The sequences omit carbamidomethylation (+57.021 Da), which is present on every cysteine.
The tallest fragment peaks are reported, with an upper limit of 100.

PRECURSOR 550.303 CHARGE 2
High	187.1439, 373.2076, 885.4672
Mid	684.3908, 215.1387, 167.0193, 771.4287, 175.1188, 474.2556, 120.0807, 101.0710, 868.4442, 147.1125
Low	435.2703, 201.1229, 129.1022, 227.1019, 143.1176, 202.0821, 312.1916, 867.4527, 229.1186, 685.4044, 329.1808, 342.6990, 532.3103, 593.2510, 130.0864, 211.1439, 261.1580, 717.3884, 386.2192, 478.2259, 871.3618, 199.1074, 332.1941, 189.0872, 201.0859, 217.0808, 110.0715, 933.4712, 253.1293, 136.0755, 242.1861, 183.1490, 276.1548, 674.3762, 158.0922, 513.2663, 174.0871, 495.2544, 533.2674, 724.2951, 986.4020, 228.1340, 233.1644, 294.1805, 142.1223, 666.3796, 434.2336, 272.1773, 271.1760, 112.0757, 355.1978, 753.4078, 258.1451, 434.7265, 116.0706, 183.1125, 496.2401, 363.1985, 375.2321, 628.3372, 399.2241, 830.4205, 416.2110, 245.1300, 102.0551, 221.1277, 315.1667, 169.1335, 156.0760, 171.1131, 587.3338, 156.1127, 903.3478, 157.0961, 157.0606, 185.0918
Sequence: TLNSPLTPEK
Probability: 0.99
Modified residues: none
Molecular formula: C48H82N12O17
Backbone bonds with an ion: 8 of 9
Protein match: Aldehyde oxidase (AOX1, Q06278)
Taxon: Homo sapiens
Measured neutral mass: 1098.591 Da
Fragment annotation:
* 102.0551 = imm E
* 129.1022 = y1-H2O
* 130.0864 = y1-NH3
* 147.1125 = y1
* 157.0961 = internal-SP-CO
* 171.1131 = internal-TP-CO
* 174.0871 = internal-NS-CO
* 183.1490 = internal-PL-CO
* 185.0918 = internal-SP
* 187.1439 = a2
* 199.1074 = internal-TP
* 202.0821 = internal-NS
* 211.1439 = internal-PL
* 215.1387 = b2
* 227.1019 = internal-PE
* 228.1340 = internal-LN
* 258.1451 = y2-H2O
* 276.1548 = y2
* 294.1805 = internal-PLT-H2O
* 312.1916 = internal-PLT
* 315.1667 = internal-LNS
* 329.1808 = b3
* 342.6990 = y6^2
* 355.1978 = y3-H2O
* 373.2076 = y3
* 386.2192 = y7^2
* 399.2241 = internal-SPLT
* 416.2110 = b4
* 434.2336 = y8-H2O^2
* 434.7265 = y8-NH3^2
* 474.2556 = y4
* 495.2544 = b5-H2O
* 496.2401 = b5-NH3
* 513.2663 = b5
* 587.3338 = y5
* 666.3796 = y6-H2O
* 684.3908 = y6
* 753.4078 = y7-H2O
* 771.4287 = y7
* 867.4527 = y8-H2O
* 868.4442 = y8-NH3
* 885.4672 = y8

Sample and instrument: Species: Homo sapiens. Proteins analysed by LC-MS/MS on a Q Exactive. Sample conditions: method: Q Exactive, LC-MS/MS. Ion dissociation was performed by HCD.